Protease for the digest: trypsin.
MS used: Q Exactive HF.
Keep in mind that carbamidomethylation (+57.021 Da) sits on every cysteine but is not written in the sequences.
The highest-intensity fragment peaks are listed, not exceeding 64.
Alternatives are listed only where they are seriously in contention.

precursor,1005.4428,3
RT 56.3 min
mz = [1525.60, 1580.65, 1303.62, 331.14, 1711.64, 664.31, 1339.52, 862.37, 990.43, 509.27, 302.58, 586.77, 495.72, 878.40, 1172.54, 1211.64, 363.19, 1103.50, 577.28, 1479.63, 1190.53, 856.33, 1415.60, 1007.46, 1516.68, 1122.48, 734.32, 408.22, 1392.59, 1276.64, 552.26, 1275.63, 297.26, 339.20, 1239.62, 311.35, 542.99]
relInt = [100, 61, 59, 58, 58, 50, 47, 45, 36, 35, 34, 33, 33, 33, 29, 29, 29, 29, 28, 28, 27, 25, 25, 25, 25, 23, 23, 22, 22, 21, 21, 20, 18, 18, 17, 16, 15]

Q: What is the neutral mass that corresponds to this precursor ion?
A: Applying (m/z − 1.00728) × 3 yields 3013.307 Da.

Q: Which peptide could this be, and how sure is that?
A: ERM[+15.9949]ETAQQLSIWGEGCDEDVSDVTDK - near certain

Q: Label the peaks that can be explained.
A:
363.19: y3
577.28: y5
664.31: y6
878.40: y8
1007.46: y9
1122.48: y10
1339.52: y12
1525.60: y14
1711.64: y15
856.33: y15++
734.32: b6
862.37: b7
990.43: b8
495.72: b8++
1103.50: b9
552.26: b9++
1190.53: b10
1303.62: b11
1172.54: b10-H2O
586.77: b10-H2O++
1275.63: a11
1276.64: a11 isotope

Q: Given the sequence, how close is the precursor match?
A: m/z calculated: 1005.4378. Resulting error: +4.9 ppm.